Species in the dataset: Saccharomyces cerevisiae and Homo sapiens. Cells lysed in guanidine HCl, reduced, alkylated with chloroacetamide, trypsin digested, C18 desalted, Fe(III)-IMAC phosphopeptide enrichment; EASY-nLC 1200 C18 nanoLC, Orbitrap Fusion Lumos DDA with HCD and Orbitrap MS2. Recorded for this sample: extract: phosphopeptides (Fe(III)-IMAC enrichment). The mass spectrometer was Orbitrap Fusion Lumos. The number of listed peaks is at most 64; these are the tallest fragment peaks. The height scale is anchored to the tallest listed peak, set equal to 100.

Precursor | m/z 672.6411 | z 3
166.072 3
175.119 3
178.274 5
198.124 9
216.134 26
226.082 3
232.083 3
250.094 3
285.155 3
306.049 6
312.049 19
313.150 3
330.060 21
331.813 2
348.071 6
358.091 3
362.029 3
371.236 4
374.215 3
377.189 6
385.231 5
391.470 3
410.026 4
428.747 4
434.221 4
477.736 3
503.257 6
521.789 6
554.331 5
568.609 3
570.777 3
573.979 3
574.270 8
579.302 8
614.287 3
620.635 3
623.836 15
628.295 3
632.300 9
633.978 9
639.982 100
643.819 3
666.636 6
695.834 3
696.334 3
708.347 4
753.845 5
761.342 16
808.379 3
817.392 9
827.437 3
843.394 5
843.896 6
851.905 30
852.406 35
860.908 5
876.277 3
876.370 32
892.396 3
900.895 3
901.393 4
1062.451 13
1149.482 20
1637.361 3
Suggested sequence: SKS(+79.97)KDKISWDEEEQAR (0.80); alternatively S(+79.97)KSKDKISWDEEEQAR (0.15)
Neutral mass: 2014.901 Da
Peak labels, taking the likeliest candidate: {"prec-98^3+": 639.982, "y14-98^2+ isotope": 852.406, "y7": 876.370, "y14-98^2+": 851.905, "b2": 216.134, "y9": 1149.482, "y6": 761.342, "y8": 1062.451, "y5": 632.300, "y13^2+": 817.392, "b2-18": 198.124, "b10-98^2+": 579.302, "b9-98^2+": 521.789, "prec-18^3+": 666.636, "y4": 503.257, "b7-98^2+": 385.231, "b12-98^2+": 708.347, "b8-98^2+": 428.747, "b7^2+": 434.221, "y14^2+ isotope": 901.393, "b10^2+": 628.295, "b3-98": 285.155, "b8^2+": 477.736, "b11-98^2+": 643.819, "b9^2+": 570.777, "y14^2+": 900.895, "y3": 374.215, "y11^2+ isotope": 696.334, "y5-18": 614.287, "y11^2+": 695.834, "y1": 175.119}